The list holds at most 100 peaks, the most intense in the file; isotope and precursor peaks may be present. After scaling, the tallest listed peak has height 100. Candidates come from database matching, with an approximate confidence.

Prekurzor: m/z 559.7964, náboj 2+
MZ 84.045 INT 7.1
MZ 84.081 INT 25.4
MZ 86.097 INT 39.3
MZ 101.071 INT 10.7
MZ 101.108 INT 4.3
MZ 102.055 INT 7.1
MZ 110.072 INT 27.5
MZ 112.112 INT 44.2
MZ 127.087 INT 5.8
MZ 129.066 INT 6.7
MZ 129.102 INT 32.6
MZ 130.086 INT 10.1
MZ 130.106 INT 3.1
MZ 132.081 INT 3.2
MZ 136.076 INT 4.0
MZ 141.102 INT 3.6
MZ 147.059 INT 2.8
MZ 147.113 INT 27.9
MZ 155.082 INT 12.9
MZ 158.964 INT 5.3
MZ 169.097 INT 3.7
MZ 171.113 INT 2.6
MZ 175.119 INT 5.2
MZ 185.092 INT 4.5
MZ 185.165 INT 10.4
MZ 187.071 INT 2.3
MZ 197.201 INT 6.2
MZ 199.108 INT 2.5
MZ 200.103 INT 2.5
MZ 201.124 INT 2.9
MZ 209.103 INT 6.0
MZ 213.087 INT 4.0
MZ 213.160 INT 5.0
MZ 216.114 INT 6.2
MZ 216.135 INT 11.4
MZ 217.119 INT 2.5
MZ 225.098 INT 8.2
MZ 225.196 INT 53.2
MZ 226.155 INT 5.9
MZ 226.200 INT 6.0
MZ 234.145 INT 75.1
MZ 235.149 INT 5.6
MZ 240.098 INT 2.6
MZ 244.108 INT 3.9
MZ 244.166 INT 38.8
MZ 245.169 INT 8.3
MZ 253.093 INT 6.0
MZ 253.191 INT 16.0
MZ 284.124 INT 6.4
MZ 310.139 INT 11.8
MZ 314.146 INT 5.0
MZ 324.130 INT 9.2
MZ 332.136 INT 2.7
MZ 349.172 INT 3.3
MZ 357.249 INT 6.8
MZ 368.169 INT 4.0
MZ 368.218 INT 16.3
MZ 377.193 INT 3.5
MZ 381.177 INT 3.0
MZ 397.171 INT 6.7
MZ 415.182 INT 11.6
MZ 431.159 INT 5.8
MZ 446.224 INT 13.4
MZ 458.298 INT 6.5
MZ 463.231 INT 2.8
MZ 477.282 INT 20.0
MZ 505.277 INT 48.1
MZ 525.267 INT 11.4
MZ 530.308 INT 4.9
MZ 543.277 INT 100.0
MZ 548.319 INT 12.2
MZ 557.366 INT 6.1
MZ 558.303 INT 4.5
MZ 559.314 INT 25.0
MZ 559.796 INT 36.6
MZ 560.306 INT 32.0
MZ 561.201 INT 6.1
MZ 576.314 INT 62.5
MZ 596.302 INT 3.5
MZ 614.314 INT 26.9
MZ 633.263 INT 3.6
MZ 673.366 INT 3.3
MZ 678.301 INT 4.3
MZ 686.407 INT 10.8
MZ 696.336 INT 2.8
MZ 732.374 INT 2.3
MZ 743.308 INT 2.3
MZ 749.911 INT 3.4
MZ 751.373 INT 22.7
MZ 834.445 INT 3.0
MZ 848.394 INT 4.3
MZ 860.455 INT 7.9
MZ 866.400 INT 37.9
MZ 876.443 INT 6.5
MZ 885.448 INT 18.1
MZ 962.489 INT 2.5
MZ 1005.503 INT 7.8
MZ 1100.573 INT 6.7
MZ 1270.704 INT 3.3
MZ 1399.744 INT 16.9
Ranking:
  (+26)-ILDHAPPDSK	90%
PTMs: an acetaldehyde adduct on the N-terminus
Theoretical neutral mass: 1117.5768 Da
Share of listed intensity explained: 69%
Backbone bonds with an ion: 8 of 9
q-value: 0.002
Source protein: Putative heme-copper oxidase subunit II (coxB, A0A060HPG5)
Taxon: Nitrososphaera viennensis
Observed mass: 1117.578 Da
Stretches of unproven order: I1-L2
Assignments:
  543.277 y5+
  234.145 y2+
  576.314 b5+
  225.196 a2+
  505.277 b4+
  112.112 a1+
  86.097 Imm-L/I
  866.400 y8+
  559.796 precursor++
  129.102 y1-H2O+
  147.113 y1+
  110.072 Imm-H
  614.314 y6+
  84.081 Imm-K-NH3
  751.373 y7+
  477.282 a4+
  885.448 b8+
  368.218 b3+
  253.191 b2+
  446.224 y4+
  548.319 a5+
  310.139 PPD internal
  216.135 y2-H2O+
  525.267 y5-H2O+
  130.086 y1-NH3+
  324.130 DHA internal
  225.098 DH-CO internal
  397.171 PPDS internal
  226.200 a2+ 13C
  253.093 DH internal
  209.103 HA internal
  235.149 y2+ 13C
  185.092 PD-CO internal
  101.108 Imm-K
  848.394 y8-H2O+
  213.087 PD internal
  169.097 AP internal
  141.102 AP-CO internal
  596.302 y6-H2O+
  673.366 b6+
  349.172 y3+
  130.106 y1-H2O+ 13C
  381.177 APPD internal

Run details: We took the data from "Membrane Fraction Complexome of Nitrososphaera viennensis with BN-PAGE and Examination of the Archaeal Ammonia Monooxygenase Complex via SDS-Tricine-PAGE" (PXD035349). Biological source: Nitrososphaera viennensis EN76. Sample details: strain: EN76; material: membrane fraction; medium: freshwater medium with ammonium chloride and pyruvate; setting: continuous bioreactor culture; extract: n-dodecyl-beta-D-maltoside solubilised membrane proteins, gel bands. The protease here was trypsin. MS instrument: Q Exactive HF. Fragment m/z values are singly charged equivalents where a charge could be assigned, and as recorded otherwise.